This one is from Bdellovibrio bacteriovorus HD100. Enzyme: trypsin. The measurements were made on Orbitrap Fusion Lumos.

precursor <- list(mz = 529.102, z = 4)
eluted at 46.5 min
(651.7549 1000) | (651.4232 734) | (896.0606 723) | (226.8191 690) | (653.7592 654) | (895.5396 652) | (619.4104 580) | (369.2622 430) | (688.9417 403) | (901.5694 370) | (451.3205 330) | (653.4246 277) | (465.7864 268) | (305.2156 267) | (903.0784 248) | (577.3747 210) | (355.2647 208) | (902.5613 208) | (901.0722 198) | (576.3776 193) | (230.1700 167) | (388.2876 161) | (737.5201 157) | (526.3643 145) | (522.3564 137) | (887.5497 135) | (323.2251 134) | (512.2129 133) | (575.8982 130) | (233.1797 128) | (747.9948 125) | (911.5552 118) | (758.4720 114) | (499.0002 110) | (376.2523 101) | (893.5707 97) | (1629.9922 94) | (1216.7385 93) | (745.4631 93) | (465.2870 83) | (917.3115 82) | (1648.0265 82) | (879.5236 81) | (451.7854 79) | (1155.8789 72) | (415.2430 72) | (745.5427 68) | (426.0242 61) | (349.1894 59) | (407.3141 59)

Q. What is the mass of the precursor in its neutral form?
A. 2112.379 Da, from (m/z − 1.00728) × 4.

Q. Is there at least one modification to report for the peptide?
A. Reportable modification: yes; a TMTpro tag on the N-terminus, a TMTpro tag on K1, a TMTpro tag on K5 and a TMTpro tag on K8.

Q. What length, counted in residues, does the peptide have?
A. 8 amino acid residues.

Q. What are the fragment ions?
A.
305.22: tag ion
369.26: b1++
451.32: y1+
499.00: b5+++
522.36: y2+
526.36: y4++
575.90: y5++
619.41: y3+
688.94: y7++
737.52: b1+
747.99: b5++
758.47: PEVK[+304.2071] internal

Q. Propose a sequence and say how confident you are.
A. [+304.2071]-K[+304.2071]PEVK[+304.2071]PAK[+304.2071]
Posterior probability: 99%
Next best: none

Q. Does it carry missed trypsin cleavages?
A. No missed cleavages.

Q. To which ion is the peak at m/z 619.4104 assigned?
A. The signal at m/z 619.4104 is annotated y3+: the last 3 residues (PAK), charge 1+.